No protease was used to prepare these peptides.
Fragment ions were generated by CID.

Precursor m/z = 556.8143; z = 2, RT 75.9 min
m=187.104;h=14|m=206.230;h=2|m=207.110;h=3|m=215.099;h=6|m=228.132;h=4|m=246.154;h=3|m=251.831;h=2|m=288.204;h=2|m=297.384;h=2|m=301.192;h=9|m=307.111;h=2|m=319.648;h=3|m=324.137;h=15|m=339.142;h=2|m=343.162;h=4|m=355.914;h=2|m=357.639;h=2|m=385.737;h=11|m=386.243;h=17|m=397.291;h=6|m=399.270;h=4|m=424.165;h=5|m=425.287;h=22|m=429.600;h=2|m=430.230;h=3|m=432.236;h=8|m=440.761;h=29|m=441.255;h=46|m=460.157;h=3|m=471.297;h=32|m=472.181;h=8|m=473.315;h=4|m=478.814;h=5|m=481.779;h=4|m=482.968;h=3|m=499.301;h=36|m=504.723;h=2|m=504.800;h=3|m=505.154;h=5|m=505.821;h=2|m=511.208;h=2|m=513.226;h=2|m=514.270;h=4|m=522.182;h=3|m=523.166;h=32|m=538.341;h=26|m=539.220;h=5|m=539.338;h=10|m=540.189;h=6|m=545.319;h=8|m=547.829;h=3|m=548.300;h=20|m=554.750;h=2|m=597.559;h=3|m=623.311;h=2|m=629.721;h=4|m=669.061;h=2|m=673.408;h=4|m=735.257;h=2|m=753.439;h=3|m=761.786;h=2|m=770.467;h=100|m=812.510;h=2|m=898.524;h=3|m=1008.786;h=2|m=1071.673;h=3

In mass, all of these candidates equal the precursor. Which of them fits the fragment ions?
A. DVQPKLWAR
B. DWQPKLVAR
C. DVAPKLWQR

DVQPKLWAR, listed as A.

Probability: 99%
Peak identities:
mz,ion
215.099,b2
228.132,internal-VQ
246.154,y2
343.162,b3
385.737,y6^2
432.236,y3
441.255,y7-NH3^2
499.301,y8^2
545.319,y4
548.300,precursor-NH3^2
673.408,y5
753.439,y6-NH3
770.467,y6
898.524,y7